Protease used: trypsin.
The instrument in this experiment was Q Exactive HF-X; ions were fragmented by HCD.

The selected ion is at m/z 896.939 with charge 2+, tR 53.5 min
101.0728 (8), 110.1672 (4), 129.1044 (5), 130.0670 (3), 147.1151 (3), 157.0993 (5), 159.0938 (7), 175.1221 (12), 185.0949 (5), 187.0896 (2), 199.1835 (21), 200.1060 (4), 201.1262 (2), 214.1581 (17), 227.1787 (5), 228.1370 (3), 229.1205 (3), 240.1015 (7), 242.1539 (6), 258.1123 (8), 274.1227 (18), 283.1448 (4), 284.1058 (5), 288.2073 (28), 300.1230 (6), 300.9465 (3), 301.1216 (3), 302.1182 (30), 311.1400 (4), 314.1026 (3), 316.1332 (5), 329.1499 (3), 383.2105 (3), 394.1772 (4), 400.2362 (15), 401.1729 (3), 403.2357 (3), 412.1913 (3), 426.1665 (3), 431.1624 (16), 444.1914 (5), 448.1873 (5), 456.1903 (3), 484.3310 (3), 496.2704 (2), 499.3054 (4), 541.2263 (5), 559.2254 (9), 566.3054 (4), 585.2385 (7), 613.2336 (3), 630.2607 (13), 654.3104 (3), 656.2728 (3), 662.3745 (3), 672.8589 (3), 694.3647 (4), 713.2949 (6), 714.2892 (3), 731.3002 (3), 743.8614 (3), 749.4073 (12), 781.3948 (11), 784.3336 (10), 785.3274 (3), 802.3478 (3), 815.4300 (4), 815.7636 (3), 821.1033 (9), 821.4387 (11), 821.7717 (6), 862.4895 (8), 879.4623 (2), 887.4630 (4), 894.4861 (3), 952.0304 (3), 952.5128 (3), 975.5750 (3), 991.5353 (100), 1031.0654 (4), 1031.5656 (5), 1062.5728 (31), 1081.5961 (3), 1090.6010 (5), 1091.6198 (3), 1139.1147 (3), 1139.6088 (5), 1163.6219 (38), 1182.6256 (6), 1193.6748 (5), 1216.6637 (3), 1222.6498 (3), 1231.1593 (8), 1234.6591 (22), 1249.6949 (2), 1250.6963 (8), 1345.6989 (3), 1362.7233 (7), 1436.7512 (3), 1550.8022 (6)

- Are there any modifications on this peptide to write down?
  No, nothing to report.

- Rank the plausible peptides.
  DWEQATAPLSQYDIR (near certain)

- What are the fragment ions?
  {"101.07": "imm. Q", "159.09": "imm. W", "175.12": "y1+", "200.11": "internal QA", "201.13": "internal LS", "229.12": "internal DI", "240.10": "internal EQ-H2O", "258.11": "internal EQ", "274.12": "a2+", "284.11": "b2-H2O+", "288.21": "y2+", "302.12": "b2+", "311.14": "internal EQA-H2O", "316.13": "internal WE", "329.15": "internal EQA", "403.24": "y3+", "431.16": "b3+", "444.19": "internal WEQ", "496.27": "y8++", "559.23": "b4+", "566.31": "y4+", "613.23": "b5-NH3+", "630.26": "b5+", "672.86": "y12-H2O++", "694.36": "y5+", "713.29": "b6-H2O+", "714.29": "b6-NH3+", "781.39": "y6+", "784.33": "b7-H2O+", "785.33": "b7-NH3+", "802.35": "b7+", "894.49": "y7+", "991.54": "y8+", "1062.57": "y9+", "1163.62": "y10+", "1234.66": "y11+", "1345.70": "y12-NH3+", "1362.72": "y12+"}
Looks chimeric with: LIPSDTGTITLNNEKDIISYVPQR, charge 3, m/z 896.49; its peaks: b2+ 227.18, y3+ 400.24, y4+ 499.31, y5+ 662.37, y6+ 749.41, y7+ 862.49, y8+ 975.58, y9+ 1090.60